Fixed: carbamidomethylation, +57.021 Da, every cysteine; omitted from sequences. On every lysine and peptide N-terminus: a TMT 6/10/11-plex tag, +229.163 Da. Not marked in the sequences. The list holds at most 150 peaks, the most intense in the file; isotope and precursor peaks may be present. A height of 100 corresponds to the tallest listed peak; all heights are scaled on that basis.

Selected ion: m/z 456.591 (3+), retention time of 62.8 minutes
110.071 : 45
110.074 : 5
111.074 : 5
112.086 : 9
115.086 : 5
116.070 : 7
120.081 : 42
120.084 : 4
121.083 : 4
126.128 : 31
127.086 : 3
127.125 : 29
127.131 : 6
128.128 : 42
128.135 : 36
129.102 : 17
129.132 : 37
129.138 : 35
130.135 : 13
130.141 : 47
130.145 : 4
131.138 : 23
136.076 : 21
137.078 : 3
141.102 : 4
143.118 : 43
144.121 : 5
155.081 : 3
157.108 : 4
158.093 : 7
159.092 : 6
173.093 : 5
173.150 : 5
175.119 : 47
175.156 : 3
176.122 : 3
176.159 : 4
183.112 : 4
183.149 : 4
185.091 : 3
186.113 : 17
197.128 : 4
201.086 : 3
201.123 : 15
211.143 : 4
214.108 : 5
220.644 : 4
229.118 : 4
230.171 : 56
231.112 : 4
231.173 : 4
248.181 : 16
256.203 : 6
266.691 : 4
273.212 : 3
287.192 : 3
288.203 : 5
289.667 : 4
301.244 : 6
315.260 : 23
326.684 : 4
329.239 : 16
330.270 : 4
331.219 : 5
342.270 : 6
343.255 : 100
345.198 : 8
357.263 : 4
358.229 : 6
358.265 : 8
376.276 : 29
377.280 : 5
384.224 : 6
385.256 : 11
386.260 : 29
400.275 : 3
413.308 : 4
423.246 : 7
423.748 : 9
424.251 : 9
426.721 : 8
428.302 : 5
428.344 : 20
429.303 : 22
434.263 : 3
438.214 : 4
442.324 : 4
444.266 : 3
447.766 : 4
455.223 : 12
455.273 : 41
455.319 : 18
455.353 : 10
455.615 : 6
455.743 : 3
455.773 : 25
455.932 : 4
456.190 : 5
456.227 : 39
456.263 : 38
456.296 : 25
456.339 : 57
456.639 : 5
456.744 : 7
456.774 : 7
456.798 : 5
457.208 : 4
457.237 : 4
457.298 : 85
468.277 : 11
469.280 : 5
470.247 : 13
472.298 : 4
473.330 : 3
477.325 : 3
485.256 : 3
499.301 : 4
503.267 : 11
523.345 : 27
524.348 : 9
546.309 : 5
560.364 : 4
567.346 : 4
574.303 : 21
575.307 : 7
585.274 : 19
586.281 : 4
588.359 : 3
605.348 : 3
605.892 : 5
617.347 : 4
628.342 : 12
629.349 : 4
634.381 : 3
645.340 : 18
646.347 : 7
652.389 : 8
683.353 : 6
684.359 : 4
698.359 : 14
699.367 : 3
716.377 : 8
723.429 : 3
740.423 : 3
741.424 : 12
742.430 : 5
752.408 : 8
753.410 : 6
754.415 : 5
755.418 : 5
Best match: DASAAAEFK
Assignment confidence: near certain
Modified residues: only the fixed ones
Elemental formula: C55[13C]8H100N12[15N]2O19
Monoisotopic mass: 1366.7498 Da
Backbone bonds with an ion: 7 of 8
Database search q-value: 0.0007
From protein: Rubrerythrin (Synpcc7942_1649, Q31MP0)
Protein positions: 115-123
Organism: Synechococcus elongatus
Ion assignments: 120.081 is Imm-F; 121.083 is Imm-F isotope; 126.128 is tag reporter; 127.125 is tag reporter; 127.131 is tag reporter; 128.128 is tag reporter; 128.135 is tag reporter; 129.132 is tag reporter; 129.138 is tag reporter; 130.135 is tag reporter; 130.141 is tag reporter; 130.145 is tag reporter; 131.138 is tag reporter; 230.171 is cleaved tag; 231.173 is cleaved tag isotope; 345.198 is b(1); 358.265 is y(1)-H2O; 376.276 is y(1); 377.280 is y(1) isotope; 424.251 is y(6)-H2O 2+; 485.256 is b(3)-H2O; 503.267 is b(3); 523.345 is y(2); 524.348 is y(2) isotope; 546.309 is a(4); 574.303 is b(4); 575.307 is b(4) isotope; 617.347 is a(5); 634.381 is y(3)-H2O; 645.340 is b(5); 646.347 is b(5) isotope; 652.389 is y(3); 716.377 is b(6); 723.429 is y(4)

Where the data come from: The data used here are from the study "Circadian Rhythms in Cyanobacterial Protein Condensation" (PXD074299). The sample under study is from Synechococcus elongatus PCC 7942 = FACHB-805. Conditions of this sample: strain: PCC 7942; time: dawn; extract: soluble supernatant fraction. The digestion used trypsin. Spectra were recorded on Orbitrap Fusion Lumos using HCD fragmentation.